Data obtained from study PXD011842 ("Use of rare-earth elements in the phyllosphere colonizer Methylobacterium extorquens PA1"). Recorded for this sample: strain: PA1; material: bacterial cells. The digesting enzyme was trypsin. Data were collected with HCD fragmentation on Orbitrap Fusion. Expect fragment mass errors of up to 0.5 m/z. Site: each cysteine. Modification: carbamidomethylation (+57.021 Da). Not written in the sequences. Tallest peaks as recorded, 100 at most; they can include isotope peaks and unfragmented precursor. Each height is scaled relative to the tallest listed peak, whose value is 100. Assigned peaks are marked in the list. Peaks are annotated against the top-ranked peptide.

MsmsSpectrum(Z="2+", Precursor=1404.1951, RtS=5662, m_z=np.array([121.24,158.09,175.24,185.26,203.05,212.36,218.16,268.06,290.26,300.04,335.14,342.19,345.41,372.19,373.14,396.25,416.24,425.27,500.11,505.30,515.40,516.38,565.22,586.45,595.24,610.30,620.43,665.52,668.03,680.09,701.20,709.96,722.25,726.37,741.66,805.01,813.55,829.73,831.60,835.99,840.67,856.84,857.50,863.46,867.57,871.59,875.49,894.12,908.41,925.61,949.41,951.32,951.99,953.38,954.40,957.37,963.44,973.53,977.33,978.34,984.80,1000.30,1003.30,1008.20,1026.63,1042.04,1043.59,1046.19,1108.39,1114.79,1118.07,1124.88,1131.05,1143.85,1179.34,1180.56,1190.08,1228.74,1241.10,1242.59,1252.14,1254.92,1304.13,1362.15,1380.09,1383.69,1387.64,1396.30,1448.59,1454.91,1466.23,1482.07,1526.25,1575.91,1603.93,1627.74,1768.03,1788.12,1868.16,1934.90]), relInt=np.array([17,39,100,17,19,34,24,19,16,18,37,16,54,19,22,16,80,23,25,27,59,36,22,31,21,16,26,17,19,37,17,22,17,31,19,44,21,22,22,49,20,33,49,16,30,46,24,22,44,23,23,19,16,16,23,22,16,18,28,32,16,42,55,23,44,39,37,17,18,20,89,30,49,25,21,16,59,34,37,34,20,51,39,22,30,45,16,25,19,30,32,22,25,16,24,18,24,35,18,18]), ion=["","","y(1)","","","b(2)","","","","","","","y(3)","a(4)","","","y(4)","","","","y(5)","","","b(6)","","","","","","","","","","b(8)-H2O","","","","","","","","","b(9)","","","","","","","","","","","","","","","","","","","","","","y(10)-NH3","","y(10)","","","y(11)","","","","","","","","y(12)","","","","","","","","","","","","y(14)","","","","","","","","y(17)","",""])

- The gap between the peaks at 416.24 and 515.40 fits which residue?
  The difference is 99.16, which corresponds to valine (V), residue mass 99.07.

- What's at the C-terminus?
  That is arginine (R).

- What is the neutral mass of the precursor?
  2806.376 Da, calculated as (m/z − 1.00728) × 2.

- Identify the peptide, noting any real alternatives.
  NPSTGESALYGEFLINAQGEDVVAGIR, near certain, 99%

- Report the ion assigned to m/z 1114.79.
  Peak at m/z 1114.79, assigned y(11): the last 11 residues (AQGEDVVAGIR), charge 1+.

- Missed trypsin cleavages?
  Missed sites: 0.